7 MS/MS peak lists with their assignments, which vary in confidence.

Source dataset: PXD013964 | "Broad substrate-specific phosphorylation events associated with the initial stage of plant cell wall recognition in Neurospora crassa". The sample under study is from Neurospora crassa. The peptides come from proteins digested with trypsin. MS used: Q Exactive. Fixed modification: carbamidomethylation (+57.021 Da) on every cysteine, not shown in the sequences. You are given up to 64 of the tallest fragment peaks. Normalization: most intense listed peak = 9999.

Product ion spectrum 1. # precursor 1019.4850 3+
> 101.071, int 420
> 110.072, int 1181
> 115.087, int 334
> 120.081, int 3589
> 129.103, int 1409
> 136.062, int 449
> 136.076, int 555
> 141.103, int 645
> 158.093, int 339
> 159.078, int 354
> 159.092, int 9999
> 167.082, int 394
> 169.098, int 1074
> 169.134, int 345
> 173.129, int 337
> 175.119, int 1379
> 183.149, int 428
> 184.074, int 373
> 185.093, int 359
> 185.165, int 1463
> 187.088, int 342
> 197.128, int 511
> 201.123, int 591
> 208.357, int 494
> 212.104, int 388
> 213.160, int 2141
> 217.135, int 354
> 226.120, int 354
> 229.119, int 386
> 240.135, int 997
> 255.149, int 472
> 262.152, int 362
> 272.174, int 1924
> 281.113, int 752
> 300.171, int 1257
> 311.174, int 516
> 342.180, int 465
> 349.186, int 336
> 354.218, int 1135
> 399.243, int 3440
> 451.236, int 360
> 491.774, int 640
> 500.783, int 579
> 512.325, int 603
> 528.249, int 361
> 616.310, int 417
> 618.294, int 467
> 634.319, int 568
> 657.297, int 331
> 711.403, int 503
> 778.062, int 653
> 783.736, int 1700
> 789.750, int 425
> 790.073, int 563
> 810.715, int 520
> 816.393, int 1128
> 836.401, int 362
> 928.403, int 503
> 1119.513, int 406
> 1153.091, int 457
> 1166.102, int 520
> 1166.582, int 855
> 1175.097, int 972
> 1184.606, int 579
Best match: VLWLPPFGEETTS[Phospho]PVAAT[Phospho]PIRPSTSSR
Confidence in the match: 0.65
Other contenders: VLWLPPFGEETT[Phospho]SPVAAT[Phospho]PIRPSTSSR, probability 0.10; VLWLPPFGEET[Phospho]TSPVAAT[Phospho]PIRPSTSSR, probability 0.10; something unlisted, probability 0.15
The site of the modification is ambiguous.
Protein: MSP domain-containing protein (NCU08956, Q1K6L0) | Location: 119-145 | Neutral mass: 3055.433 Da
Peak annotations under the best match: 120.081 (imm. F), 158.093 (y1-NH3), 159.092 (imm. W), 167.082 (PS-H2O internal), 169.134 (PV-CO internal), 175.119 (y1), 185.093 (PS internal), 185.165 (a2), 197.128 (PV internal), 213.160 (b2), 262.152 (y2), 300.171 (LW internal), 342.180 (PPF internal), 349.186 (y3), 399.243 (b3), 491.774 (y9-H2O(2+)), 500.783 (y9(2+)), 512.325 (b4), 528.249 (PPFGE internal), 616.310 (y6-H2O), 618.294 (y11-NH3(2+)), 634.319 (y6), 711.403 (y14-H3PO4(2+))

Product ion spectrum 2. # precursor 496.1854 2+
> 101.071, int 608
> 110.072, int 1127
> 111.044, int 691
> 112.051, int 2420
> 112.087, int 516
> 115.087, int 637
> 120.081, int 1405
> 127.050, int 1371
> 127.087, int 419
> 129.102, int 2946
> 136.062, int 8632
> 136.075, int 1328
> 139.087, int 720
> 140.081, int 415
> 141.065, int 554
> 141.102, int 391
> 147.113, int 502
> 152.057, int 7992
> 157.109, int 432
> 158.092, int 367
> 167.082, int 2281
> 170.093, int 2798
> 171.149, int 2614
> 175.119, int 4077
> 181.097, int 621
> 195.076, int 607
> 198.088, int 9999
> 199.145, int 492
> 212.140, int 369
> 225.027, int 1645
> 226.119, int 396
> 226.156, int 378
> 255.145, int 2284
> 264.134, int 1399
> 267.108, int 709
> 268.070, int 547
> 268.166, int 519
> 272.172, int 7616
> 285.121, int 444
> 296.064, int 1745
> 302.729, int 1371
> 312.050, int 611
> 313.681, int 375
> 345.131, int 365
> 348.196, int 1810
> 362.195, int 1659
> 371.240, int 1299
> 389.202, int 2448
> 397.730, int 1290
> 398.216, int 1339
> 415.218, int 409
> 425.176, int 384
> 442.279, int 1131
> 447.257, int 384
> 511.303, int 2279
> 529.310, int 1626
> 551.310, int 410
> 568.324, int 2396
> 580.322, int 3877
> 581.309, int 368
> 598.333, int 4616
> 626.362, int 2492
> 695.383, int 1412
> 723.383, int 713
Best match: S[Phospho]GASS[Phospho]AVPR
Confidence in the match: 0.60
Other contenders: S[Phospho]GAS[Phospho]SAVPR, probability 0.40
The site of the modification is ambiguous.
Protein: Uncharacterized protein (NCU00541, V5IQL3) | Location: 34-42 | Neutral mass: 990.356 Da
Peak annotations under the best match: 112.087 (imm. R-NH3), 127.050 (b2-H3PO4), 157.109 (y1-H2O), 158.092 (y1-NH3), 175.119 (y1), 198.088 (b3-H3PO4), 225.027 (b2), 255.145 (y2-NH3), 268.070 (a3), 268.166 (AVP internal), 272.172 (y2), 285.121 (b4-H3PO4), 296.064 (b3), 371.240 (y3), 442.279 (y4), 511.303 (y5-H3PO4), 598.333 (y6-H3PO4)

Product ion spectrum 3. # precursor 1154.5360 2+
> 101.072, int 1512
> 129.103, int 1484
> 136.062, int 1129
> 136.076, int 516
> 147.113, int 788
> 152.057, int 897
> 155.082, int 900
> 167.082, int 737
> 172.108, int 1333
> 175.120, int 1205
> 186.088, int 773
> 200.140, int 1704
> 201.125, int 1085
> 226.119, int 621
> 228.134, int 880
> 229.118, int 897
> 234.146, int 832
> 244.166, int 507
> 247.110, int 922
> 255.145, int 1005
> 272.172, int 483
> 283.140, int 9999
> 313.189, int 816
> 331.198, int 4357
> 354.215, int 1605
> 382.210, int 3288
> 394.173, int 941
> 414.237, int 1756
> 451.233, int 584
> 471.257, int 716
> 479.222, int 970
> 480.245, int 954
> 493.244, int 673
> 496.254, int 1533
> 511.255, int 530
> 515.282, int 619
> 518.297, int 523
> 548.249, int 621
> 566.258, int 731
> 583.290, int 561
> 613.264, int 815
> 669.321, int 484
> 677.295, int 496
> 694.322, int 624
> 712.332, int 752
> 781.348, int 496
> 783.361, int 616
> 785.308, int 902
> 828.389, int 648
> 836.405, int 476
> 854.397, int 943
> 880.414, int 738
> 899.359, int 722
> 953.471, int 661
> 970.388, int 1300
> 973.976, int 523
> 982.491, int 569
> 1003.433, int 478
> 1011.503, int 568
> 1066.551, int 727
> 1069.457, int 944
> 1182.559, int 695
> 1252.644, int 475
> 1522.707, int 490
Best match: VEPGQVNSESVIVANGDTT[Phospho]PSK
Confidence in the match: 0.95
Mods: phosphorylation on T19 | Intensity explained: 52% | Protein: Transcriptional adapter 2 (NCU04459, Q7RYE8) | Location: 406-427 | Neutral mass: 2307.057 Da | Residues the ladder does not order: V1-E2, P3-Q5, V6-V11, G16-D17, T18-T19
Peak annotations: 101.072 (imm. Q), 129.103 (y1-H2O), 147.113 (y1), 201.125 (a2), 229.118 (b2), 234.146 (y2), 283.140 (PGQ internal), 313.189 (y3-H2O), 331.198 (y3), 382.210 (PGQV internal), 414.237 (y4-H3PO4), 493.244 (b5-H2O), 496.254 (PGQVN internal), 511.255 (b5), 515.282 (y5-H3PO4), 613.264 (y5), 785.308 (y7), 899.359 (y8), 970.388 (y9), 1069.457 (y10), 1182.559 (y11)

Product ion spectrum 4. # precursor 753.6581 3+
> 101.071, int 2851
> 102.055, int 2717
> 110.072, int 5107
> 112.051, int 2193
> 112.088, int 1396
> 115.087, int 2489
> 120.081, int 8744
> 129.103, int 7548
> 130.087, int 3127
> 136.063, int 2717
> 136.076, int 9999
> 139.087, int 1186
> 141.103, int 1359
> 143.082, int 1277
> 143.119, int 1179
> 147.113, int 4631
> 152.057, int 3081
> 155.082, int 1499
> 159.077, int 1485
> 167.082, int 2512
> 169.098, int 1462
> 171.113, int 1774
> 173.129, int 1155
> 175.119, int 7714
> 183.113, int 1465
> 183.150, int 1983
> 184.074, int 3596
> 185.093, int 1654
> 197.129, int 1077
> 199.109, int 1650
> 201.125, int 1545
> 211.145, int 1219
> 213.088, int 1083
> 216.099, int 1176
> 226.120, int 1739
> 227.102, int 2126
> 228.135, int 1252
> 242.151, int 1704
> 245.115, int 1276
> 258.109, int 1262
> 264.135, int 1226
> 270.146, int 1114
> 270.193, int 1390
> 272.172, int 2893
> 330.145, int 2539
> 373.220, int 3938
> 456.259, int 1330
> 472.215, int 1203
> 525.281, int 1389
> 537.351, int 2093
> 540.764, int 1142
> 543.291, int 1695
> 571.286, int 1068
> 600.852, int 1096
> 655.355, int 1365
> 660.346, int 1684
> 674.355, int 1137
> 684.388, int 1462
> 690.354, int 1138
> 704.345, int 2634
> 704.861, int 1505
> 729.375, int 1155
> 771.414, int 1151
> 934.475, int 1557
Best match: RLPGIM[Oxidation]SYFNQS[Phospho]GAST[Phospho]PTR
Confidence in the match: 0.90
Other contenders: RLPGIM[Oxidation]SYFNQS[Phospho]GAS[Phospho]TPTR, probability 0.05
The site of the modification is ambiguous.
Mods: oxidation on M6, phosphorylation on S12 and phosphorylation on T16 | Intensity explained: 32% | Protein: non-specific serine/threonine protein kinase (stk-10, V5IQP2) | Location: 90-108 | Neutral mass: 2257.952 Da | Residues the ladder does not order: R1-L2, P3-I5, F9-T16, P17-T18
Peak annotations under the best match: 101.071 (imm. Q), 112.088 (imm. R-NH3), 120.081 (imm. F), 136.076 (imm. Y), 175.119 (y1), 216.099 (GAS internal), 270.193 (b2), 373.220 (y3), 456.259 (y4-H3PO4), 537.351 (b5), 543.291 (y5-H3PO4), 684.388 (b6), 771.414 (b7), 934.475 (b8)

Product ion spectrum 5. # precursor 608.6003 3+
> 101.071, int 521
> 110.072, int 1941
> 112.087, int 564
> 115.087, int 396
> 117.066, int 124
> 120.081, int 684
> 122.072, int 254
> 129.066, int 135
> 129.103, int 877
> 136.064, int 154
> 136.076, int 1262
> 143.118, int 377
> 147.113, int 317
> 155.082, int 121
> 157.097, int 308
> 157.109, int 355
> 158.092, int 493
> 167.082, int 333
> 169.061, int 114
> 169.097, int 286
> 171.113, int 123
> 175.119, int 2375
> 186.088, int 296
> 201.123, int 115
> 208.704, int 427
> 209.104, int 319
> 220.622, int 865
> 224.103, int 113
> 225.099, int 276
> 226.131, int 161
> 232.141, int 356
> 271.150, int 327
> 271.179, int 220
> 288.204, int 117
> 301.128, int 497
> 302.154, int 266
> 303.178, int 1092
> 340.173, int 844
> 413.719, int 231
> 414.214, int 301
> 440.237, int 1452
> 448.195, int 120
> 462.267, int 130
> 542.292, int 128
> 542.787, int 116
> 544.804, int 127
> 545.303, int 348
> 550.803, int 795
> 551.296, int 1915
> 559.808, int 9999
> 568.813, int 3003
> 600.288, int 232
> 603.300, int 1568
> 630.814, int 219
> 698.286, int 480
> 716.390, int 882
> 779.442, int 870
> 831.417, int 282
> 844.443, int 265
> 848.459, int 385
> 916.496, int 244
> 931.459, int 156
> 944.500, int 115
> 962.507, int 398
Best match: SGPSHYS[Phospho]PSQLYHAGR
Confidence in the match: 0.90
Mods: phosphorylation on S7 | Intensity explained: 36% | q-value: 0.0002 | Protein: C2H2-type domain-containing protein (NCU08159, Q7S4J1) | Location: 323-338 | Neutral mass: 1822.779 Da | Residues the ladder does not order: S1-S9
Peak annotations: 101.071 (imm. Q), 110.072 (imm. H), 112.087 (imm. R-NH3), 117.066 (a2), 136.076 (imm. Y), 157.109 (y1-H2O), 158.092 (y1-NH3), 175.119 (y1), 220.622 (y4(2+)), 224.103 (b3-H2O), 232.141 (y2), 302.154 (y5(2+)), 303.178 (y3), 414.214 (y7-NH3(2+)), 440.237 (y4), 448.195 (b5-H2O), 603.300 (y5), 630.814 (y11-H3PO4(2+)), 698.286 (b7-H3PO4), 716.390 (y6), 844.443 (y7)

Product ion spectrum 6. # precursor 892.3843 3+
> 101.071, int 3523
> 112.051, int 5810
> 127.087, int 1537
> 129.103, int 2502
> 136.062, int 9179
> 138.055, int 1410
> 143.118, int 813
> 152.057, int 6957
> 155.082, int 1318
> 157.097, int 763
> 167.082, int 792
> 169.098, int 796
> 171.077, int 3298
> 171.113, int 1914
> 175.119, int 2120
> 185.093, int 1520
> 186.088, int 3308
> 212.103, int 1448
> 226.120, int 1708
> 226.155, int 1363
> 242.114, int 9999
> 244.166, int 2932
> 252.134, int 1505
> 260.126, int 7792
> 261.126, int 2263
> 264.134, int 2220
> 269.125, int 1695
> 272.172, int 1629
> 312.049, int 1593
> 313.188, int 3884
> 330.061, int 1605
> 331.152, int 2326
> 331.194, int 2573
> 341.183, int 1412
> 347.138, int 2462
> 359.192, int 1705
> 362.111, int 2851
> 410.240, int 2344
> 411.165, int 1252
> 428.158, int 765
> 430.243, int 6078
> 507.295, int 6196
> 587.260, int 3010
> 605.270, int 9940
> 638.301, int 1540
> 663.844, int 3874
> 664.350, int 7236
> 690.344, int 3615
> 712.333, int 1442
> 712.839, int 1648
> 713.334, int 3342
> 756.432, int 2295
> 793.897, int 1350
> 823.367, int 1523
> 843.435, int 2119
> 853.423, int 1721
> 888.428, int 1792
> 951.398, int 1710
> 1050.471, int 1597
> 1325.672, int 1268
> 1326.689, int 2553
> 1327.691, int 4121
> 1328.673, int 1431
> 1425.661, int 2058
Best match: AM[Oxidation]QMGGPGGPPGGGSGQGQVTNMPPS[Phospho]PK
Confidence in the match: 0.85
Other contenders: AMQM[Oxidation]GGPGGPPGGGSGQGQVTNMPPS[Phospho]PK, probability 0.05
The site of the modification is ambiguous.
Mods: oxidation on M2 and phosphorylation on S26 | Intensity explained: 30% | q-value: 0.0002 | Protein: Uncharacterized protein (NCU02272, Q7S594) | Location: 925-952 | Neutral mass: 2674.131 Da | Residues the ladder does not order: A1-Q3, M4-Q19, T21-M23, P27-K28
Peak annotations under the best match: 101.071 (imm. Q), 129.103 (y1-H2O), 155.082 (b2-CH4SO), 157.097 (y3-H3PO4(2+)), 212.103 (GGP internal), 226.155 (y2-H2O), 244.166 (y2), 252.134 (GPP internal), 269.125 (GGPG internal), 313.188 (y3-H3PO4), 347.138 (b3), 362.111 (PPS[Phospho] internal), 410.240 (y4-H3PO4), 411.165 (y3), 507.295 (y5-H3PO4), 587.260 (y5-H2O), 605.270 (y5), 853.423 (y8-H3PO4), 951.398 (y8), 1050.471 (y9)

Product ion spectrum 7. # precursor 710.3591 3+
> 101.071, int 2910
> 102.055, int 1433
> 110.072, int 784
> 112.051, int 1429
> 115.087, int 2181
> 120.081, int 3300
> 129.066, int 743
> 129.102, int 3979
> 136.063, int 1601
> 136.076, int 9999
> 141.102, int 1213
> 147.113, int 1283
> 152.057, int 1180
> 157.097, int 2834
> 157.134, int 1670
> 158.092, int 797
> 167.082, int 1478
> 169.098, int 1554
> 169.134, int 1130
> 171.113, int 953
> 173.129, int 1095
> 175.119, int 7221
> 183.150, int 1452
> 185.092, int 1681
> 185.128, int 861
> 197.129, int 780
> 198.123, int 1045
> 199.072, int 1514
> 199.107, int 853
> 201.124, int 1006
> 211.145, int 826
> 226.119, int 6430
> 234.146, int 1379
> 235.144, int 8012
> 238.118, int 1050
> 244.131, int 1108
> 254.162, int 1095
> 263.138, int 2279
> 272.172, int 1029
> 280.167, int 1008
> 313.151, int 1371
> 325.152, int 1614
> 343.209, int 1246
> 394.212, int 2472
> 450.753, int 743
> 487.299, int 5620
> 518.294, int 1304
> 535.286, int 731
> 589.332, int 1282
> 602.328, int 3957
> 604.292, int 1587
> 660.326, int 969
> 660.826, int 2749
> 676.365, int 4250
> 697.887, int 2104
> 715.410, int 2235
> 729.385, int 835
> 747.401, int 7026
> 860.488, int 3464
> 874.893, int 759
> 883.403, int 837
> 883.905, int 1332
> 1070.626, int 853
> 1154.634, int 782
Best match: GVSPQPAPSAS[Phospho]PLLASATIER
Confidence in the match: 0.85
Other contenders: GVSPQPAPS[Phospho]ASPLLASATIER, probability 0.15
The site of the modification is ambiguous.
Mods: phosphorylation on S11 | Intensity explained: 38% | Protein: LIM zinc-binding domain-containing protein (NCU06668, Q1K6Y8) | Location: 567-587 | Neutral mass: 2128.055 Da | Residues the ladder does not order: G1-V2, P4-S11, P12-L13, T18-E20
Peak annotations under the best match: 101.071 (imm. Q), 102.055 (imm. E), 129.102 (a2), 157.097 (b2), 158.092 (y1-NH3), 175.119 (y1), 226.119 (b3-H2O), 244.131 (b3), 313.151 (SPQ internal), 394.212 (PQPA internal), 518.294 (y4), 589.332 (y5), 676.365 (y6), 697.887 (y14-H3PO4(2+)), 729.385 (y7-H2O), 747.401 (y7), 860.488 (y8), 1070.626 (y10)